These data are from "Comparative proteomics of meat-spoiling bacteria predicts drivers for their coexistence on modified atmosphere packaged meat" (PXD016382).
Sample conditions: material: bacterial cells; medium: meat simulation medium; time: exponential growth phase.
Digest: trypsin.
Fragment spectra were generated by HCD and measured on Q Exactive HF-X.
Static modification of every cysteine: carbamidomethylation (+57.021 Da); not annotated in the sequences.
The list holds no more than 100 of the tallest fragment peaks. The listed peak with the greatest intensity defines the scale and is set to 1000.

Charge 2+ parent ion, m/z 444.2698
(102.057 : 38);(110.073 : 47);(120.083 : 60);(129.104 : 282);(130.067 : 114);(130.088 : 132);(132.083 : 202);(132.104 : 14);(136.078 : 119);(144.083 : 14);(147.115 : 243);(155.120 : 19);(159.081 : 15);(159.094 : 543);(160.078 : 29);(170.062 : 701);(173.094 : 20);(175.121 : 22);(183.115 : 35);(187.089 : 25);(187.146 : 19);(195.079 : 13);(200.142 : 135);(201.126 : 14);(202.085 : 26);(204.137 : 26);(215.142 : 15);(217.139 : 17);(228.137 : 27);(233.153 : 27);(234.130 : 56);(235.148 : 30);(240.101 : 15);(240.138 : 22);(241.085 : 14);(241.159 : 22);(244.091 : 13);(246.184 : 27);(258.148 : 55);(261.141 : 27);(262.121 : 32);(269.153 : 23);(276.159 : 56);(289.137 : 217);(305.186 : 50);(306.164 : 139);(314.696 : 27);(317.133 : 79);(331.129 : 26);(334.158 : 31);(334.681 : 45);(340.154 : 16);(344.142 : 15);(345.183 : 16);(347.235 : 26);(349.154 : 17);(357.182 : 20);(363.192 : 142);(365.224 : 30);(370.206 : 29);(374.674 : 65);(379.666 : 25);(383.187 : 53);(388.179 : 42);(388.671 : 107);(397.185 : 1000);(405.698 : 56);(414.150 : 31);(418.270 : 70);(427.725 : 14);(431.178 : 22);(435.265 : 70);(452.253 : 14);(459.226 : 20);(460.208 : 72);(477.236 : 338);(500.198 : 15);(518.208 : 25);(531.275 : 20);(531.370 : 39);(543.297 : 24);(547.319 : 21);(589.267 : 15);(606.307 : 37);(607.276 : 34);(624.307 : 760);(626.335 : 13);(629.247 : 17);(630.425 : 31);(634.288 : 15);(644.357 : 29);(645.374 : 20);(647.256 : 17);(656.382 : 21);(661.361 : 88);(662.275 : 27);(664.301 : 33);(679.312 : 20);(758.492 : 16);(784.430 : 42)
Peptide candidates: {"QEVLATVK": 0.90}
Modified residues: none
Molecular formula: C39H70N10O13
Bond coverage: 6 of 7
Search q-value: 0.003
Species: Carnobacterium maltaromaticum
Measured neutral mass: 886.525 Da
Ions assigned:
129.104 y(1)-H2O
147.115 y(1)
130.088 y(1)-NH3
418.270 y(4)
435.265 precursor-H2O^2
102.057 imm E
630.425 y(6)
246.184 y(2)
347.235 y(3)
357.182 b(3)
340.154 b(3)-NH3
240.101 b(2)-H2O
201.126 y(4)-NH3^2
241.085 b(2)-NH3
452.253 b(4)-H2O